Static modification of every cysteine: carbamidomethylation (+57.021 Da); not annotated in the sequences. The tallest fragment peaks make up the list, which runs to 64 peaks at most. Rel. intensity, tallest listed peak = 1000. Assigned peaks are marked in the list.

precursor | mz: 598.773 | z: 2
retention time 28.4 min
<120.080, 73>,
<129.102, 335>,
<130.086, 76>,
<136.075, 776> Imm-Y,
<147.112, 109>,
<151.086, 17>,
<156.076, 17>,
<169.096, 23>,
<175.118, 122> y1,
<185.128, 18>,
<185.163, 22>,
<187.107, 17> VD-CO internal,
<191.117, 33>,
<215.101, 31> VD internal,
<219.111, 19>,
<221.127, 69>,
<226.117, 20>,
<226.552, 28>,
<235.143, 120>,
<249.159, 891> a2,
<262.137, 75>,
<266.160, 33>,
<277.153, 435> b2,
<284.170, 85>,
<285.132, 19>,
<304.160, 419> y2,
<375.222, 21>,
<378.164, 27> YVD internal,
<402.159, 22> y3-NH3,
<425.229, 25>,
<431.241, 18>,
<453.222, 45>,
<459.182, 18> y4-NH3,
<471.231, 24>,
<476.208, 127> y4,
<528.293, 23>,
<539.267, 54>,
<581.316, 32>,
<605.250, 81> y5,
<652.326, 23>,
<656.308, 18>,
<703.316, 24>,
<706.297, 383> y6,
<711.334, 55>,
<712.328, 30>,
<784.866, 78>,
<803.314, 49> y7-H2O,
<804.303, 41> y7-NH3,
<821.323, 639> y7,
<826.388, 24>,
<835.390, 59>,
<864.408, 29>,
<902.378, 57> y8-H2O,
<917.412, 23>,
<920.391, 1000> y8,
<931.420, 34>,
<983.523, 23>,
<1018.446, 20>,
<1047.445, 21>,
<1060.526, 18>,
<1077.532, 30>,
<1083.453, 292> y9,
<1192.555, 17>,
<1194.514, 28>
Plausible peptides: {"IYVDTEGDER": "99%"}
PTMs: none
Monoisotopic mass: 1195.5357 Da
Explained intensity: 73%
Cleavages seen: 8 of 9
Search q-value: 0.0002
Protein's organism: Fervidobacterium pennivorans
Order not fixed by the main ion series: G7-D8

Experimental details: Organism(s): Fervidobacterium pennivorans DSM 9078. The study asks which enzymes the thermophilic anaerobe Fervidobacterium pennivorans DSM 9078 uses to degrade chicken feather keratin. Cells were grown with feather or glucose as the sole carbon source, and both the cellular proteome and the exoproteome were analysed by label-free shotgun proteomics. Sample details: strain: DSM 9078; genome: CP003260. The digesting enzyme was trypsin. Instrument | Orbitrap Exploris 480.